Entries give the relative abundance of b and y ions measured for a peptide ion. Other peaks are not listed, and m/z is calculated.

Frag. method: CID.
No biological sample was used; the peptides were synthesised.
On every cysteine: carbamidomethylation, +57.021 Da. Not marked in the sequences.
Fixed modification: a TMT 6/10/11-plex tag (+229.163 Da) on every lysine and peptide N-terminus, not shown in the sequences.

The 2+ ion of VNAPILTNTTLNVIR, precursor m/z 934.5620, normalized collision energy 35
329.239;15 b1
387.271;1 y3
443.282;37 b2
501.314;3 y4
514.319;38 b3
611.371;6 b4
614.398;4 y5
677.906;2 y12²⁺
715.446;5 y6
724.456;22 b5
816.494;6 y7
837.540;22 b6
938.587;5 b7
1031.584;22 y9
1052.630;6 b8
1144.668;21 y10
1153.678;4 b9
1254.725;4 b10
1257.753;4 y11
1354.805;100 y12
1367.810;3 b11
1425.842;18 y13
1481.853;4 b12
1539.885;45 y14
1580.921;5 b13
1694.005;10 b14

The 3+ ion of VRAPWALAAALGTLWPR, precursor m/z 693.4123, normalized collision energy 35
243.174;15 b2²⁺
272.172;6 y2
327.218;2 b4²⁺
329.239;4 b1
365.206;2 y6²⁺
420.258;6 b5²⁺
455.777;31 b6²⁺
457.266;10 y8²⁺
458.251;15 y3
485.340;4 b2
492.785;4 y9²⁺
512.319;48 b7²⁺
528.303;4 y10²⁺
547.837;100 b8²⁺
556.377;10 b3
571.335;17 y4
583.356;58 b9²⁺
584.846;12 y11²⁺
618.874;73 b10²⁺
653.430;8 b4
672.383;37 y5
675.416;69 b11²⁺
703.927;12 b12²⁺
713.404;12 y13²⁺
729.404;75 y6
754.451;21 b13²⁺
761.930;2 y14²⁺
797.449;8 y15²⁺
810.993;10 b14²⁺
839.509;10 b5
842.488;40 y7
904.033;8 b15²⁺
910.546;17 b6
913.525;35 y8
952.559;8 b16²⁺
984.562;25 y9
1023.630;8 b7
1055.600;15 y10
1094.667;4 b8
1165.704;4 b9
1168.684;4 y11
1236.741;4 b10
1239.721;2 y12

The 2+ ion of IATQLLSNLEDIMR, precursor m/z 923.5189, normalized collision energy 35
306.159;5 y2
343.254;27 b1
414.291;27 b2
419.243;59 y3
489.240;3 y8²⁺
515.339;81 b3
534.270;27 y4
643.398;68 b4
663.313;14 y5
666.353;5 y11²⁺
716.877;8 y12²⁺
752.395;11 y13²⁺
756.482;68 b5
776.397;41 y6
869.566;70 b6
890.440;100 y7
956.598;24 b7
977.472;65 y8
1070.641;19 b8
1090.556;51 y9
1183.725;16 b9
1203.640;38 y10
1312.767;19 b10
1331.699;16 y11
1427.794;59 b11
1432.746;35 y12
1503.784;68 y13
1540.878;8 b12
1671.919;19 b13

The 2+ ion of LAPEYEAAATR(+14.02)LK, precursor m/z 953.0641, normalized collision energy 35
343.254;46 b1
376.276;11 y1
414.291;67 b2
487.321;12 y7²⁺
489.360;11 y2
511.344;2 b3
551.843;2 y8²⁺
633.374;10 y9²⁺
640.387;22 b4
659.477;9 y3
697.896;5 y10²⁺
708.888;16 b11²⁺
746.422;27 y11²⁺
760.524;14 y4
765.430;10 b12²⁺
781.941;49 y12²⁺
803.450;17 b5
831.561;11 y5
902.598;19 y6
932.493;57 b6
973.636;40 y7
1003.530;10 b7
1074.567;9 b8
1102.678;17 y8
1145.604;9 b9
1246.652;5 b10
1265.741;30 y9
1394.784;6 y10
1416.768;5 b11
1491.837;100 y11
1529.853;4 b12
1562.874;34 y12

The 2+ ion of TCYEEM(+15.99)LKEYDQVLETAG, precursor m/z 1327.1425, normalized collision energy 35
491.249;4 b2
654.312;4 b3
717.378;2 y7
783.354;10 b4
797.930;13 y12²⁺
829.912;6 b9²⁺
911.444;11 b10²⁺
912.397;16 b5
968.957;57 b11²⁺
995.468;7 y9
1000.490;20 y15²⁺
1032.987;63 b12²⁺
1059.432;7 b6
1082.521;53 b13²⁺
1124.511;7 y10
1139.063;37 b14²⁺
1162.037;4 y17²⁺
1172.516;14 b7
1203.584;100 b15²⁺
1254.108;27 b16²⁺
1289.626;32 b17²⁺
1481.769;6 y11
1529.774;8 b8
1594.853;8 y12
1658.817;5 b9
1741.888;2 y13
1821.880;4 b10
1870.931;4 y14
1936.907;9 b11

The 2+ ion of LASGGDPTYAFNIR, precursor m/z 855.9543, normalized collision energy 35
343.254;8 b1
414.291;6 b2
501.323;3 b3
549.314;1 y4
558.345;2 b4
615.366;3 b5
620.352;3 y5
730.393;91 b6
783.415;2 y6
827.446;2 b7
928.494;2 b8
981.515;100 y8
1091.557;2 b9
1096.542;1 y9
1153.564;1 y10
1162.594;3 b10
1210.585;4 y11
1297.617;6 y12
1309.663;2 b11
1368.654;7 y13
1423.706;1 b12
1536.790;2 b13

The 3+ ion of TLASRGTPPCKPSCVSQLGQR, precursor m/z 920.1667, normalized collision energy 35
303.178;2 y2
331.218;10 b1
360.199;2 y3
379.740;7 b5²⁺
444.302;12 b2
458.774;10 b7²⁺
473.283;12 y4
474.240;5 y8²⁺
507.301;2 b8²⁺
515.339;10 b3
517.756;2 y9²⁺
555.827;5 b9²⁺
601.342;5 y5
602.371;10 b4
635.842;5 b10²⁺
688.374;22 y6
744.911;27 y11²⁺
758.472;20 b5
787.442;15 y7
814.471;88 b11²⁺
815.494;22 b6
824.927;10 y12²⁺
862.998;85 b12²⁺
873.453;34 y13²⁺
906.514;15 b13²⁺
921.979;7 y14²⁺
947.473;12 y8
972.503;10 y15²⁺
986.529;10 b14²⁺
1001.014;27 y16²⁺
1013.594;7 b8
1034.505;7 y9
1036.063;20 b15²⁺
1079.065;7 y17²⁺
1079.579;12 b16²⁺
1110.647;7 b9
1122.581;12 y18²⁺
1131.557;100 y10
1143.609;41 b17²⁺
1158.099;7 y19²⁺
1200.151;12 b18²⁺
1214.641;22 y20²⁺
1228.661;22 b19²⁺
1270.677;24 b10
1292.691;100 b20²⁺
1488.815;5 y11
1627.935;5 b11
1648.846;2 y12
1745.899;5 y13
1842.952;7 y14

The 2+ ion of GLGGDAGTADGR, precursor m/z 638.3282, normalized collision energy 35
232.140;56 y2
287.192;5 b1
347.167;2 y3
400.276;7 b2
418.204;1 y4
457.297;4 b3
514.319;4 b4
519.252;2 y5
576.274;4 y6
647.311;61 y7
700.383;6 b6
757.404;4 b7
762.338;2 y8
819.359;3 y9
858.452;7 b8
876.381;11 y10
929.489;5 b9
989.465;3 y11
1044.516;100 b10
1101.537;4 b11

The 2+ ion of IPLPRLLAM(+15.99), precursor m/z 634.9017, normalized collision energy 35
343.254;50 b1
403.776;2 b5²⁺
516.860;3 b7²⁺
552.379;13 b8²⁺
553.391;5 b3
716.412;3 y6
926.549;100 y8

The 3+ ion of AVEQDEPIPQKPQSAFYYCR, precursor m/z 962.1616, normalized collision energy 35
301.207;5 b1
400.276;7 b2
498.213;2 y3
529.318;8 b3
596.266;2 y9²⁺
657.377;6 b4
661.276;3 y4
772.404;47 b5
774.895;7 y10²⁺
808.345;5 y5
838.924;2 y11²⁺
847.480;27 b11²⁺
879.382;8 y6
887.451;100 y12²⁺
896.006;26 b12²⁺
901.446;27 b6
943.993;13 y13²⁺
966.414;2 y7
992.519;28 y14²⁺
998.499;6 b7
1003.552;3 b14²⁺
1039.070;3 b15²⁺
1057.041;37 y15²⁺
1111.583;32 b8
1112.604;17 b16²⁺
1114.554;4 y16²⁺
1178.583;4 y17²⁺
1191.525;31 y9
1194.136;5 b17²⁺
1243.105;3 y18²⁺
1292.639;6 y19²⁺
1336.695;3 b10
1355.683;6 b19²⁺
1548.783;2 y10
1676.842;1 y11
1773.894;6 y12

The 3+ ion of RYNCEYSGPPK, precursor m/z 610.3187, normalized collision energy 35
237.168;7 y2²⁺
275.171;1 b2²⁺
285.694;54 y3²⁺
314.205;4 y4²⁺
332.192;7 b3²⁺
357.721;5 y5²⁺
376.276;39 y1
386.271;3 b1
412.208;8 b4²⁺
439.253;3 y6²⁺
473.328;90 y2
476.729;100 b5²⁺
503.774;2 y7²⁺
549.335;4 b2
558.261;94 b6²⁺
570.381;55 y3
583.789;3 y8²⁺
601.777;30 b7²⁺
627.403;50 y4
630.287;87 b8²⁺
640.811;3 y9²⁺
663.378;3 b3
678.814;31 b9²⁺
714.435;45 y5
727.340;1 b10²⁺
877.498;34 y6
952.451;8 b5
1006.541;2 y7
1115.514;8 b6
1202.546;7 b7
1259.568;14 b8

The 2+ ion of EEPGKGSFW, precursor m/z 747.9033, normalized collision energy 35
352.166;1 y2
359.213;31 b1
488.255;79 b2
500.297;26 b5²⁺
504.279;7 y7²⁺
528.808;12 b6²⁺
572.324;25 b7²⁺
585.308;3 b3
642.330;2 b4
645.858;100 b8²⁺
853.477;4 y5
910.498;5 y6
1007.551;95 y7
1136.594;19 y8

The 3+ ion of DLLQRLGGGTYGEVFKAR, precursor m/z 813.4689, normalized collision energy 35
345.197;14 b1
425.279;7 y5²⁺
428.266;3 b5²⁺
458.281;6 b2
489.800;2 y6²⁺
518.311;1 y7²⁺
541.830;3 b8²⁺
570.340;1 b9²⁺
571.365;10 b3
599.843;6 y8²⁺
603.414;2 y3
620.864;5 b10²⁺
650.367;3 y9²⁺
678.877;6 y10²⁺
699.424;100 b4
702.396;6 b11²⁺
707.388;9 y11²⁺
730.907;6 b12²⁺
735.899;15 y12²⁺
750.482;8 y4
792.441;52 y13²⁺
795.428;30 b13²⁺
844.962;7 b14²⁺
849.551;10 y5
855.525;5 b5
870.491;6 y14²⁺
918.496;3 b15²⁺
934.521;6 y15²⁺
968.609;9 b6
978.593;5 y6
991.063;6 y16²⁺
1025.630;2 b7
1035.615;9 y7
1047.605;36 y17²⁺
1082.652;7 b8
1097.125;9 b16²⁺
1132.644;35 b17²⁺
1139.673;6 b9
1198.678;3 y8
1299.726;1 y9
1356.747;1 y10
1470.790;6 y12
1583.874;2 y13
1589.849;2 b13